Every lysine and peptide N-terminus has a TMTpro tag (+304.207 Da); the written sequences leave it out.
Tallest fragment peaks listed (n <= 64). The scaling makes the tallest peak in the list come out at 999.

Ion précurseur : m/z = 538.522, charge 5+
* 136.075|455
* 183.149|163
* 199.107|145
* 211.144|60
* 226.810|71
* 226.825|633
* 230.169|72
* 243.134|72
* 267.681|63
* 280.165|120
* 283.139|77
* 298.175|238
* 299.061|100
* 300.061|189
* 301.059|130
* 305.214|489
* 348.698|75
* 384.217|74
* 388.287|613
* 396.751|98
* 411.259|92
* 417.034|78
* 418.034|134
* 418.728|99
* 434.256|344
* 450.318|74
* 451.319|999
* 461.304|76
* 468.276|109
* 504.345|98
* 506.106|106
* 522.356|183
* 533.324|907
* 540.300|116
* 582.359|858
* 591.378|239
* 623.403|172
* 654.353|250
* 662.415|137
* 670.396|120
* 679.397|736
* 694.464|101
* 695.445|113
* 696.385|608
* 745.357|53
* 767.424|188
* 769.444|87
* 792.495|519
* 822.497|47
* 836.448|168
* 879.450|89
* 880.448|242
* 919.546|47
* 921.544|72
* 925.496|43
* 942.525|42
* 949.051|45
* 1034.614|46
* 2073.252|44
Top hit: EVYASAKPTVLEPIMK (99%)
Mods: only the fixed ones; Chemical formula: C105[13C]21H209N21[15N]6O33S; Matched intensity: 67%; Bonds covered: 12 of 15; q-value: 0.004; Protein: Elongation factor G 2 (fusA2, Q6MP77); Protein's organism: Bdellovibrio bacteriovorus
Peak labels: y1 (451.32) | b2 (533.32) | y2 (582.36) | b7 2+ (679.40) | b3 (696.39) | y4 (792.50) | whole tag (305.21) | imm(Y) (136.08) | b1 (434.26) | internal-SAK (591.38) | internal-PTV (298.18) | b4 (767.42) | b5-H2O (836.45) | internal-PI-CO (183.15) | internal-PT (199.11) | internal-ASAK (662.42) | internal-PTV-H2O (280.17) | b7-H2O 2+ (670.40) | internal-PTVLE (540.30) | y3 (695.45) | y4 2+ (396.75) | internal-AK (504.35) | internal-PTVL (411.26) | b9-H2O 2+ (769.44) | internal-LE (243.13) | y5 (921.54) | internal-PI (211.14) | y6 (1034.61) | b12 2+ (949.05) | b6 (925.50)

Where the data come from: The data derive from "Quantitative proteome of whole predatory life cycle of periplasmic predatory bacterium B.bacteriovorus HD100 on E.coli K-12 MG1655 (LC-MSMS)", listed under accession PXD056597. The origin of the sample is Bdellovibrio bacteriovorus HD100. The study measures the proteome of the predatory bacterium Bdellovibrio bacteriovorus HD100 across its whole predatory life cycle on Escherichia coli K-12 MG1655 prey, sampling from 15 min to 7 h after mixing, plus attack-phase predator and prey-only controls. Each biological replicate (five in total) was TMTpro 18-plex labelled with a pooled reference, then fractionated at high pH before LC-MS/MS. Sample conditions: strain: HD100 and K-12 MG1655; material: cell pellet; genotype: wild type; medium: Ca/HEPES buffer. Enzyme used for proteolysis: trypsin. The experiment used Orbitrap Fusion Lumos as its mass spectrometer.